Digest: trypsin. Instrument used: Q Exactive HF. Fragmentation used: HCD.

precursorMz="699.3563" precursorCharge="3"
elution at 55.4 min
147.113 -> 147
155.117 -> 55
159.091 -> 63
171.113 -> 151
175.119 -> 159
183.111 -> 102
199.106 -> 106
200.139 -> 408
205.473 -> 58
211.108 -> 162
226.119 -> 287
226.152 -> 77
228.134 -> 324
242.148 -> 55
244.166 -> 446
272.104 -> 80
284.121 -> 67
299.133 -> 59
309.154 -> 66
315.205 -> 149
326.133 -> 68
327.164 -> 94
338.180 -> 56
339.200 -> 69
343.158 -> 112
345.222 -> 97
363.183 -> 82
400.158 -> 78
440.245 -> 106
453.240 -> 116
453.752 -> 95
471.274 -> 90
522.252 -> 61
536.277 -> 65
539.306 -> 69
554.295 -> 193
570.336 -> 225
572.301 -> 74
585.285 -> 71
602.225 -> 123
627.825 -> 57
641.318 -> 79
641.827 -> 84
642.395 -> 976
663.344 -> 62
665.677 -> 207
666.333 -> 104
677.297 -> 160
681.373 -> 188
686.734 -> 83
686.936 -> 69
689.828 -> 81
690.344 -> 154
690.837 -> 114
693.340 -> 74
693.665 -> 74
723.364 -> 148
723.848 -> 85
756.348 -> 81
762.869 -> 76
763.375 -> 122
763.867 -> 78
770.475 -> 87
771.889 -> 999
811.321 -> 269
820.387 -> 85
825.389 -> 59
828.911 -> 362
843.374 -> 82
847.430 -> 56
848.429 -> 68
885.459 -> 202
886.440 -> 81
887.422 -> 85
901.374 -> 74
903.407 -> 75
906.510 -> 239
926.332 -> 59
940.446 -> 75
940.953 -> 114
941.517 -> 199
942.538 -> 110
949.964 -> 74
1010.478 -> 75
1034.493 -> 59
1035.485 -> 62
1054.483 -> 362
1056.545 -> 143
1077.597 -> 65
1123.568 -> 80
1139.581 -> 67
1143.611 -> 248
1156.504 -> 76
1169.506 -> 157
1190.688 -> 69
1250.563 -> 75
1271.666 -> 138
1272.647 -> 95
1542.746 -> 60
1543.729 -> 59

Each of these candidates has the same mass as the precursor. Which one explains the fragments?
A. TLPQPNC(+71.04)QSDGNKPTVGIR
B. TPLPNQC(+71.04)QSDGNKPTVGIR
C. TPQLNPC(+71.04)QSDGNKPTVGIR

C.

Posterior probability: 90%
What each peak is:
175.12  y1+ +R
345.22  y3+ +GI
642.40  y6+ +PTV
770.48  y7+ +K
471.27  y9++ +GN
1143.61  y11+ +SD
572.30  y11++
1271.67  y12+ +Q
723.36  y13++ +C(+71.04)
1542.75  y14+ +P
771.89  y14++
828.91  y15++ +N
885.46  y16++ +L
199.11  b2+ +TP
327.16  b3+ +Q
440.25  b4+ +L
554.30  b5+ +N
825.39  b7+ +PC(+71.04)
627.83  y12-NH3++
762.87  y14-H2O++
763.38  y14-NH3++
820.39  y15-NH3++
940.95  y17-NH3++
309.15  b3-H2O+
536.28  b5-H2O+
171.11  a2+
693.34  parent-H2O+++
339.20  PQL internal
602.23  PC(+71.04)QSD internal